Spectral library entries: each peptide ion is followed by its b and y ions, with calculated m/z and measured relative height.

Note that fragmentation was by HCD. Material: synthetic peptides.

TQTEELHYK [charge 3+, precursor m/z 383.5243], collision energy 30
* 310.18=100.00 [y2]
* 689.36=81.98 [y5]
* 447.24=79.00 [y3]
* 560.32=47.00 [y4]
* 230.11=43.99 [b2]
* 818.40=40.99 [y6]
* 147.11=37.01 [y1]
* 280.66=22.00 [y4(2+)]
* 460.23=18.01 [y7(2+)]
* 224.12=17.00 [y3(2+)]
* 409.71=7.00 [y6(2+)]
* 345.18=5.00 [y5(2+)]
* 420.20=3.00 [b7(2+)]
* 919.45=3.00 [y7]

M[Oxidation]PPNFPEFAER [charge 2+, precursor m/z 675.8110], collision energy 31
* 1106.53=100.00 [y9]
* 748.36=91.02 [y6]
* 602.29=66.02 [y10(2+)]
* 895.43=31.01 [y7]
* 553.77=30.00 [y9(2+)]
* 1009.47=25.00 [y8]
* 175.12=21.00 [y1]
* 245.10=12.00 [b2]
* 522.27=12.00 [y4]
* 1203.58=12.00 [y10]
* 603.26=7.00 [b5]
* 651.31=7.00 [y5]
* 374.68=5.00 [y6(2+)]
* 375.20=5.00 [y3]
* 342.15=4.00 [b3]
* 304.16=3.00 [y2]
* 448.22=3.00 [y7(2+)]

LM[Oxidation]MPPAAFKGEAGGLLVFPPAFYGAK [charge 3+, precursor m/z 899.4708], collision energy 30
* 850.45=100.00 [y8]
* 997.51=43.99 [y9]
* 261.13=39.99 [b2]
* 1096.58=29.00 [y10]
* 753.39=20.00 [y7]
* 425.73=17.00 [y8(2+)]
* 1153.12=17.00 [y23(2+)]
* 392.17=16.00 [b3]
* 1209.67=15.00 [y11]
* 744.37=9.00 [b15(2+)]
* 438.23=8.00 [y4]
* 585.30=6.00 [y5]
* 605.34=6.00 [y11(2+)]
* 728.35=6.00 [b7]
* 656.34=5.00 [y6]
* 657.31=5.00 [b6]
* 659.32=5.00 [b13(2+)]
* 147.11=4.00 [y1]
* 548.79=4.00 [y10(2+)]
* 687.83=4.00 [b14(2+)]
* 875.42=4.00 [b8]
* 1003.51=4.00 [b9]
* 1487.74=4.00 [b15]
* 275.17=3.00 [y3]
* 800.91=3.00 [b16(2+)]
* 1218.64=3.00 [y24(2+)]
* 377.20=1.00 [y7(2+)]
* 499.26=1.00 [y9(2+)]

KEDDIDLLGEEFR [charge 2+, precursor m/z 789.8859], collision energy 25
* 637.29=100.00 [y5]
* 750.38=100.00 [y6]
* 863.46=100.00 [y7]
* 978.49=100.00 [y8]
* 322.19=50.00 [y2]
* 488.20=50.00 [b4]
* 716.31=50.00 [b6]
* 1091.57=50.00 [y9]

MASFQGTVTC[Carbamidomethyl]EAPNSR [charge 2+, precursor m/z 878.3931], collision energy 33
* 1191.54=100.00 [y11]
* 934.40=87.99 [y8]
* 473.25=68.99 [y4]
* 544.28=43.99 [y5]
* 1033.47=37.99 [y9]
* 833.36=30.00 [y7]
* 1319.60=30.00 [y12]
* 290.12=28.00 [b3]
* 1134.52=25.00 [y10]
* 203.08=21.00 [b2]
* 673.33=18.99 [y6]
* 175.12=7.00 [y1]
* 565.24=6.00 [b5]
* 262.15=5.00 [y2]
* 437.19=5.00 [b4]
* 1466.67=5.00 [y13]
* 1553.70=5.00 [y14]
* 376.19=3.00 [y3]
* 622.27=2.00 [b6]
* 660.30=2.00 [y12(2+)]
* 723.31=2.00 [b7]
* 822.38=2.00 [b8]
* 733.84=1.00 [y13(2+)]

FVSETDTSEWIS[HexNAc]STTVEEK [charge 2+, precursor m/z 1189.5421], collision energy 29
* 247.14=100.00 [b2]
* 793.39=85.01 [y7]
* 405.20=81.98 [y3]
* 1083.51=81.01 [y8]
* 706.36=52.98 [y6]
* 1382.67=52.98 [y10]
* 1196.59=46.00 [y9]
* 334.18=42.99 [b3]
* 1182.49=42.99 [b10]
* 996.42=40.99 [b9]
* 605.31=39.99 [y5]
* 780.34=37.01 [b7]
* 504.27=20.00 [y4]
* 1295.58=20.00 [b11]
* 564.27=18.01 [b5]
* 276.16=17.00 [y2]
* 463.22=17.00 [b4]
* 679.29=17.00 [b6]
* 1598.74=13.00 [y12]
* 147.11=11.00 [y1]

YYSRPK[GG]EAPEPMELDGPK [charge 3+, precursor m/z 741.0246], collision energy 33
* 886.43=100.00 [y8]
* 301.19=49.00 [y3]
* 1112.53=32.01 [y10]
* 1109.54=28.00 [b8]
* 1038.50=25.00 [b7]
* 789.38=18.99 [y7]
* 947.97=18.99 [y16(2+)]
* 443.72=17.00 [y8(2+)]
* 658.34=17.00 [y6]
* 529.30=15.00 [y5]
* 416.21=14.00 [y4]
* 1015.48=13.00 [y9]
* 570.27=11.00 [b4]
* 1335.63=11.00 [b10]
* 147.11=5.00 [y1]
* 244.17=5.00 [y2]
* 327.13=5.00 [b2]
* 668.32=5.00 [b10(2+)]
* 1029.50=4.00 [y17(2+)]
* 1183.57=4.00 [y11]
* 909.46=3.00 [b6]

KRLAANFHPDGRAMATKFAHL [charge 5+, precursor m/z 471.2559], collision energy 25
* 401.55=100.00 [y11(3+)]
* 472.25=58.01 [y13(3+)]
* 575.81=50.98 [b10(2+)]
* 469.77=33.01 [b8(2+)]
* 132.10=29.00 [y1]
* 487.27=17.00 [y4]
* 579.97=11.00 [b16(3+)]
* 517.93=8.00 [y14(3+)]
* 707.87=6.00 [y13(2+)]
* 244.14=5.00 [y4(2+)]
* 269.16=5.00 [y2]
* 622.67=5.00 [b17(3+)]
* 340.20=4.00 [y3]
* 546.29=4.00 [b15(3+)]
* 308.18=2.00 [y5(2+)]
* 313.52=2.00 [b8(3+)]
* 401.24=2.00 [b7(2+)]
* 495.27=2.00 [y9(2+)]
* 566.96=2.00 [y15(3+)]
* 601.83=2.00 [y11(2+)]
* 604.97=2.00 [y16(3+)]
* 615.36=2.00 [y5]
* 628.65=2.00 [y17(3+)]
* 801.47=2.00 [b7]
* 540.36=1.00 [b5]

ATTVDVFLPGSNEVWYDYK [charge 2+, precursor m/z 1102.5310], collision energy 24
* 1357.61=100.00 [y11]
* 1470.69=15.00 [y12]
* 1617.76=15.00 [y13]
* 734.37=9.00 [b7]
* 488.24=8.00 [b5]
* 774.35=8.00 [y5]
* 847.46=7.00 [b8]
* 587.30=6.00 [b6]
* 588.27=4.00 [y4]
* 310.18=3.00 [y2]
* 425.20=3.00 [y3]
* 1260.55=3.00 [y10]
* 1716.83=2.00 [y14]
* 1831.85=2.00 [y15]

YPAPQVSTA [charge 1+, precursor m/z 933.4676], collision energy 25
* 602.31=100.00 [y6]
* 656.34=49.00 [b6]
* 557.27=18.01 [b5]
* 673.35=16.00 [y7]
* 743.37=14.00 [b7]
* 770.40=13.00 [y8]
* 844.42=11.00 [b8]
* 261.12=5.00 [b2]
* 332.16=4.00 [b3]
* 429.21=3.00 [b4]

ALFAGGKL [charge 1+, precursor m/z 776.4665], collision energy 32
* 332.20=100.00 [b3]
* 374.24=85.99 [y4]
* 445.28=66.99 [y5]
* 592.35=64.99 [y6]
* 260.20=43.99 [y2]
* 185.13=39.99 [b2]
* 317.22=39.99 [y3]
* 403.23=16.00 [b4]
* 645.37=14.00 [b7]
* 517.28=13.00 [b6]
* 460.26=11.00 [b5]

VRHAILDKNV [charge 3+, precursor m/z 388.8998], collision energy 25
* 464.27=100.00 [b4]
* 393.24=50.00 [b3]
* 588.34=48.00 [y5]
* 232.64=39.99 [b4(2+)]
* 467.29=33.01 [b8(2+)]
* 577.36=32.01 [b5]
* 289.18=30.00 [b5(2+)]
* 533.31=29.00 [y9(2+)]
* 118.09=28.00 [y1]
* 475.25=28.00 [y4]
* 524.31=27.00 [b9(2+)]
* 805.47=20.00 [b7]
* 256.18=14.00 [b2]
* 403.24=14.00 [b7(2+)]
* 197.12=13.00 [b3(2+)]
* 232.13=12.00 [y2]
* 701.42=12.00 [y6]
* 690.44=11.00 [b6]
* 294.67=9.00 [y5(2+)]
* 345.72=9.00 [b6(2+)]
* 360.22=8.00 [y3]
* 351.21=7.00 [y6(2+)]